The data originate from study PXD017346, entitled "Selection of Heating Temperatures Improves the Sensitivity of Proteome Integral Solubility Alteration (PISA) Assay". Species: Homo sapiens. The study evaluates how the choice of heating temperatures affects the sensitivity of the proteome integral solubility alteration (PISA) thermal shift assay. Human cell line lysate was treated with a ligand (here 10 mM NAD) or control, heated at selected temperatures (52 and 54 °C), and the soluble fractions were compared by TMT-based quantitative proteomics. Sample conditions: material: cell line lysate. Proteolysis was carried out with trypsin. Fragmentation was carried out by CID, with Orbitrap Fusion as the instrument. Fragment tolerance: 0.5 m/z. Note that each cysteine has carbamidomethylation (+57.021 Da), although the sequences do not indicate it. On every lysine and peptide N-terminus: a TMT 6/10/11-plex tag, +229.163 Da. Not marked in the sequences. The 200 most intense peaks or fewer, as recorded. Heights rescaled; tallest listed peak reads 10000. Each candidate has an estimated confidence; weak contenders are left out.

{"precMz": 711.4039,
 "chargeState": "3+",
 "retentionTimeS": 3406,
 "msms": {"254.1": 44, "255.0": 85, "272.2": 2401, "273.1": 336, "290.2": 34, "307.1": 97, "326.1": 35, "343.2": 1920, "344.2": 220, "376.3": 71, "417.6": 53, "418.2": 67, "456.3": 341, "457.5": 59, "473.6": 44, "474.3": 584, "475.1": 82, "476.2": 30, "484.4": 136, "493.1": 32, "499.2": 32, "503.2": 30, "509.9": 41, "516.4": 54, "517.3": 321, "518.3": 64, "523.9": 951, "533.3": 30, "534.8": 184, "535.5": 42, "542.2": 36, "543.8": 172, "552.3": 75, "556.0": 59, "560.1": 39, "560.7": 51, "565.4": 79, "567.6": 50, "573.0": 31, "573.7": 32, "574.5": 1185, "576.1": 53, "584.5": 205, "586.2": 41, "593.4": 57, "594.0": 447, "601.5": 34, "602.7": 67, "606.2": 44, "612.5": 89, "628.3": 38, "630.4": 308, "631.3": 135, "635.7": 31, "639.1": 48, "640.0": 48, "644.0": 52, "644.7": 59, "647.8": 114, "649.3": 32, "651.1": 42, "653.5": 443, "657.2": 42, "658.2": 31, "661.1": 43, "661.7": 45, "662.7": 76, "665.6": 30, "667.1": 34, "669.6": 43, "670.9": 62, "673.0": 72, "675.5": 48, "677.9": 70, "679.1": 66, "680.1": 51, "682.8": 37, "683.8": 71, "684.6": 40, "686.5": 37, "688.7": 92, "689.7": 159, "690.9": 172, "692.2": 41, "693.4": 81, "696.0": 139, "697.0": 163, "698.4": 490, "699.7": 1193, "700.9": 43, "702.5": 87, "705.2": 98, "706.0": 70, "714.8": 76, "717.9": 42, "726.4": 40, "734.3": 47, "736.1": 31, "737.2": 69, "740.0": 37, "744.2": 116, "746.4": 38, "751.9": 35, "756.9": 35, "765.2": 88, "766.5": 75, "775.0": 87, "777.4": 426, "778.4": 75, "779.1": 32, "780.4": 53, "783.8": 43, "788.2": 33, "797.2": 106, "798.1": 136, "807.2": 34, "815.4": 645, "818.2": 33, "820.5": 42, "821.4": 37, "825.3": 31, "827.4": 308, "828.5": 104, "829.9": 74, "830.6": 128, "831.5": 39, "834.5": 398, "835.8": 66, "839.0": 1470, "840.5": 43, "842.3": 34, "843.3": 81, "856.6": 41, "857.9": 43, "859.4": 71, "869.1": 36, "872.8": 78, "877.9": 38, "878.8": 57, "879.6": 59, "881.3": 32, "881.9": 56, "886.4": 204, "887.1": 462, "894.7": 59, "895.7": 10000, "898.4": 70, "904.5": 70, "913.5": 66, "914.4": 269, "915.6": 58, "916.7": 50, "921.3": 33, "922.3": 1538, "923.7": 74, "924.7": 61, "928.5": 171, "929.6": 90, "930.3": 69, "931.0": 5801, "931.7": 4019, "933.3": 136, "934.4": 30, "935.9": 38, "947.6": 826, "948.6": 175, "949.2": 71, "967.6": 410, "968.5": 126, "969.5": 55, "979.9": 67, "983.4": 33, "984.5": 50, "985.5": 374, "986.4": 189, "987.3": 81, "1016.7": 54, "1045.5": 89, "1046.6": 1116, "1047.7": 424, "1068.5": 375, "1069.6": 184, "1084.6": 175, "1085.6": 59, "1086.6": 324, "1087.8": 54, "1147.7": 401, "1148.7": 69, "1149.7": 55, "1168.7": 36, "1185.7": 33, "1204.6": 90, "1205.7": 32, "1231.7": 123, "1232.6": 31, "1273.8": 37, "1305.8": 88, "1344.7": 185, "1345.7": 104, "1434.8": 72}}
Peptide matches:
1. TSVLFGLVTGTENQLAPR (confidence 99%)
Modified residues: only the fixed ones; Formula: C92[13C]4H159N24[15N]O29; Error: +2.7 ppm; Neutral mass: 2131.190 Da; Order not fixed by the main ion series: T1-V3, G10-T11, N13-Q14, P17-R18
Ion assignments:
b15++ 895.7
b16++ 931.0
y2 272.2
y3 343.2
b16-H2O++ 922.3
b14++ 839.0
b9++ 574.5
b8 1046.6
b8++ 523.9
b7 947.6
b7++ 474.3
y6 698.4
b10-H2O++ 594.0
b11++ 653.5
b5 777.4
b8 13C 1047.7
b9 1147.7
b6 834.5
y10-H2O 1068.5
y9 985.5
y4 456.3
y10 1086.6
b3 517.3
y7 827.4
b4 630.4
y9 13C 986.4
y10-H2O 13C 1069.6
b7 13C 948.6
b4 13C 631.3
y7 13C 828.5
b5 13C 778.4
b9 13C 1148.7
b3 13C 518.3
y10 13C 1087.8